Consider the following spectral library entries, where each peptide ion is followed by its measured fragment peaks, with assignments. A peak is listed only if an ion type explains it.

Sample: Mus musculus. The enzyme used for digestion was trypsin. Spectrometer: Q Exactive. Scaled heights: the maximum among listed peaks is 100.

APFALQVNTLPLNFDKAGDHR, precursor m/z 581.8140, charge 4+
169.0987[15] "b2", 175.1206[31] "y1", 183.1507[38] "int(LP-CO)"
200.1407[15] "int(KA)", 211.1459[15] "int(LP)", 228.1360[12] "int(QV)"
245.1313[10] "int(PF)", 312.1797[100] "y2", 316.1690[13] "b3"
325.1898[16] "int(PLN)", 555.2681[15] "y5", 626.8178[14] "y11-NH3++"
628.3480[22] "b6", 635.3206[66] "y11++", 683.3664[24] "y6"
727.4106[13] "b7", 1059.5166[23] "y9"
Assignment confidence: very strong, 99%